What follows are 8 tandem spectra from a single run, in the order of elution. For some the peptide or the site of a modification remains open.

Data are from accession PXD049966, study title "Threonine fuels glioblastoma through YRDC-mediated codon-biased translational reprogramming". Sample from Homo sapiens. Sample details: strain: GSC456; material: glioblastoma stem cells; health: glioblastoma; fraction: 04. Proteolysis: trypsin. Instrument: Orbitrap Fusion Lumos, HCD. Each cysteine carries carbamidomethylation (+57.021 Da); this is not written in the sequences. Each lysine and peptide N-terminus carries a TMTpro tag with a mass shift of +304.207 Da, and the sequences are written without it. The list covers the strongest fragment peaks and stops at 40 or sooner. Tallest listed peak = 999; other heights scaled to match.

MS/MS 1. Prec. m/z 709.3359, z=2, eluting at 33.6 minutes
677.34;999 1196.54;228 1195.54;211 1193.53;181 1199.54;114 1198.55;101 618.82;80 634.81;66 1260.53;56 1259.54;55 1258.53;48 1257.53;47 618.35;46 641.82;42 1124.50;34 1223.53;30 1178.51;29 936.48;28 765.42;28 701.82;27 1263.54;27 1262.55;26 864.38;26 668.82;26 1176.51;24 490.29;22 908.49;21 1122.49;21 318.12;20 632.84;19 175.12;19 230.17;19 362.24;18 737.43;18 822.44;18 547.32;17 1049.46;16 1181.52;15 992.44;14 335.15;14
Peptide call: GQGAFGNM(ox)CR, 0.90
Ion assignments: 175.12 is y_1, 318.12 is y_2-NH3, 335.15 is y_2, 362.24 is b_1, 490.29 is b_2, 547.32 is b_3, 618.35 is b_4, 677.34 is prec-CH4SO++, 737.43 is a_5, 765.42 is b_5, 822.44 is b_6, 864.38 is y_8-CH4SO, 908.49 is a_7, 936.48 is b_7, 992.44 is y_9-CH4SO

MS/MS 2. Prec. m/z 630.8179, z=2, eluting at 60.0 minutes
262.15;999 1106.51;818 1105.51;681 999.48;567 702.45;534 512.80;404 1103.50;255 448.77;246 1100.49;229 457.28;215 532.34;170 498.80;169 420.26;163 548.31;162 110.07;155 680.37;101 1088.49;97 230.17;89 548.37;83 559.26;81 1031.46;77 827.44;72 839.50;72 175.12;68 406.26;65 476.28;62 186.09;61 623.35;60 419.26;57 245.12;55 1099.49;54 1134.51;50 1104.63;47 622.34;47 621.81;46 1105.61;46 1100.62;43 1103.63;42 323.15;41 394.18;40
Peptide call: GNFGFGDSR, 0.98
Ion assignments: 175.12 is y_1, 245.12 is y_2-NH3, 262.15 is y_2, 476.28 is b_2, 621.81 is prec-H2O++, 623.35 is b_3, 680.37 is b_4, 827.44 is b_5, 999.48 is b_7

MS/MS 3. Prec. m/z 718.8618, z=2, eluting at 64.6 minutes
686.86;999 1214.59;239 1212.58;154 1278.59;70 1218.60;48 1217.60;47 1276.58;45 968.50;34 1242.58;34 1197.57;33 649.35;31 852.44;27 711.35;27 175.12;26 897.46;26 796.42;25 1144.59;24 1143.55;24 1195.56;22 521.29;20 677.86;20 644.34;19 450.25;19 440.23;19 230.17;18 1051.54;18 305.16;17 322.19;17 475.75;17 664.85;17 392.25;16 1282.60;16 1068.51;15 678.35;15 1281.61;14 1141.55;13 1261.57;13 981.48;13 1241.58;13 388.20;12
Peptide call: SEQFTAM(ox)FR, 0.90
Ion assignments: 175.12 is y_1, 305.16 is y_2-NH3, 322.19 is y_2, 392.25 is b_1, 521.29 is b_2, 649.35 is b_3, 686.86 is prec-CH4SO++, 796.42 is b_4, 852.44 is y_7-CH4SO, 897.46 is b_5, 968.50 is b_6, 981.48 is y_8-CH4SO, 1051.54 is b_7-CH4SO

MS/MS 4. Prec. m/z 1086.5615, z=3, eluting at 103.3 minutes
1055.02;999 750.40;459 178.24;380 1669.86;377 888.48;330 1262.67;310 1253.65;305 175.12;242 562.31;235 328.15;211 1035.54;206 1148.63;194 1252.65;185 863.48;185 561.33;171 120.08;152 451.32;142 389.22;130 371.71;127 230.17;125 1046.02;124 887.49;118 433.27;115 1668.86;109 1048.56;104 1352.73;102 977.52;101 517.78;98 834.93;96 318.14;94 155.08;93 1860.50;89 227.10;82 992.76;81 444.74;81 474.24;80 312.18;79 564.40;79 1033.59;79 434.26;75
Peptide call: QQPTQ(deam)FINPETPGYVGFANLPNQVHR, 0.40; alternatively QQ(deam)PTQFINPETPGYVGFANLPNQVHR, 0.35; alternatively Q(deam)QPTQFINPETPGYVGFANLPNQVHR, 0.20
Ion assignments for the first candidate: 120.08 is Imm-F, 155.08 is PG internal, 175.12 is y_1, 227.10 is PE internal, 312.18 is y_2, 318.14 is PGY internal, 328.15 is PTQ(deam) internal, 433.27 is b_1, 474.24 is PGYVG internal, 561.33 is b_2, 750.40 is y_6, 834.93 is y_15++, 863.48 is y_7, 888.48 is b_5, 977.52 is y_8, 1035.54 is b_6, 1048.56 is y_9, 1148.63 is b_7, 1252.65 is y_11, 1262.67 is b_8, 1668.86 is y_15

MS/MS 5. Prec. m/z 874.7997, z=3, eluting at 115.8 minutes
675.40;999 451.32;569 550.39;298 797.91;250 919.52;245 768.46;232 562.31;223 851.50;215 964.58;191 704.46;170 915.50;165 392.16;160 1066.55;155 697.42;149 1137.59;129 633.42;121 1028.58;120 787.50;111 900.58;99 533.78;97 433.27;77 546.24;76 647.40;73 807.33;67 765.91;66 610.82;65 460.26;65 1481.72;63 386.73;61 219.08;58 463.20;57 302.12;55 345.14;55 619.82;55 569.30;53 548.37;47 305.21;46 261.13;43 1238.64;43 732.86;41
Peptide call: QELPFM(ox)ATENIIMAM(diox)VK, 0.45; alternatively QELPFM(ox)ATENIIM(diox)AMVK, 0.40
Ion assignments for the first candidate: 219.08 is M(ox)A internal, 305.21 is intact tag, 345.14 is TEN internal, 392.16 is PFM(ox) internal, 433.27 is b_1, 451.32 is y_1, 463.20 is PFM(ox)A internal, 550.39 is y_2, 562.31 is b_2, 647.40 is a_3, 675.40 is b_3, 915.50 is y_5, 919.52 is b_5, 1028.58 is y_6, 1066.55 is b_6, 1137.59 is b_7, 1238.64 is b_8, 1481.72 is b_10

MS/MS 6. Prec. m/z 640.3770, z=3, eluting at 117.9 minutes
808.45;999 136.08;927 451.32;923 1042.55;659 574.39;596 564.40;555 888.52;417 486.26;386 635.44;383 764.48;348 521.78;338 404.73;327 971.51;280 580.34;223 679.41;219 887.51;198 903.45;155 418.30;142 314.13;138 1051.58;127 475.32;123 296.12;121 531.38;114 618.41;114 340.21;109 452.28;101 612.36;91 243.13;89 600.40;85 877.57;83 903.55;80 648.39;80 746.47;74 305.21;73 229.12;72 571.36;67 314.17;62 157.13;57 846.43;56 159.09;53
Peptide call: FQVEYAIEAIK, 0.99
Ion assignments: 136.08 is Imm-Y, 229.12 is VE internal, 243.13 is IE internal, 305.21 is intact tag, 314.17 is AIE internal, 451.32 is y_1, 452.28 is b_1, 564.40 is y_2, 580.34 is b_2, 618.41 is y_3-NH3, 635.44 is y_3, 679.41 is b_3, 746.47 is y_4-H2O, 764.48 is y_4, 808.45 is b_4, 877.57 is y_5, 971.51 is b_5, 1042.55 is b_6

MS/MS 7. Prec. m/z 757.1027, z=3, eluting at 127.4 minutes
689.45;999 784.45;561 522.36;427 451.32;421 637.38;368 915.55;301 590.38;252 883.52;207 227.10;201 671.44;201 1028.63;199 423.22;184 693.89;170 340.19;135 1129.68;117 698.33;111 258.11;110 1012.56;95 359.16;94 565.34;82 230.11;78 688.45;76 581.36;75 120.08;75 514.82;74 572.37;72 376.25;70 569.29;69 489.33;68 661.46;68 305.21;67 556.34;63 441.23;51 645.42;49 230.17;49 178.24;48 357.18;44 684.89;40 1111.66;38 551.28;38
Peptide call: ALTVPELTQQ(deam)VFDAK, 0.95
Ion assignments: 120.08 is Imm-F, 227.10 is PE internal, 230.11 is TQ internal, 258.11 is QQ(deam) internal, 305.21 is intact tag, 340.19 is PEL internal, 357.18 is QQ(deam)V internal, 359.16 is TQQ(deam) internal, 376.25 is b_1, 441.23 is PELT internal, 451.32 is y_1, 489.33 is b_2, 522.36 is y_2, 569.29 is PELTQ internal, 572.37 is b_3-H2O, 590.38 is b_3, 637.38 is y_3, 661.46 is a_4, 671.44 is b_4-H2O, 689.45 is b_4, 698.33 is PELTQQ(deam) internal, 784.45 is y_4, 883.52 is y_5, 915.55 is b_6, 1012.56 is y_6, 1028.63 is b_7, 1111.66 is b_8-H2O, 1129.68 is b_8

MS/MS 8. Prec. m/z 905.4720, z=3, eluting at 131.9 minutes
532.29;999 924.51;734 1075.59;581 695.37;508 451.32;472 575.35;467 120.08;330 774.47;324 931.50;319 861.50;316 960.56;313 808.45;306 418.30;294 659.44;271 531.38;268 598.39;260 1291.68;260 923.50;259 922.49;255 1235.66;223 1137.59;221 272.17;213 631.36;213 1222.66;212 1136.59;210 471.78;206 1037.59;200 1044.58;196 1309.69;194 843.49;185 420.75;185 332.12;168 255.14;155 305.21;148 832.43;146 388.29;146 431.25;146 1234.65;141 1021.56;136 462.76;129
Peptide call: FDGALNVDLTEFQTN(deam)LVPYPR, 0.45; alternatively FDGALNVDLTEFQ(deam)TNLVPYPR, 0.25; alternatively FDGALNVDLTEFQTNLVPYPR with an M+1 precursor, 0.10; alternatively anything else, 0.20
Ion assignments for the first candidate: 120.08 is Imm-F, 255.14 is y_2-NH3, 272.17 is y_2, 305.21 is intact tag, 532.29 is y_4, 631.36 is y_5, 695.37 is b_4, 808.45 is b_5, 922.49 is b_6, 923.50 is b_6 isotope, 1021.56 is b_7, 1136.59 is b_8, 1137.59 is b_8 isotope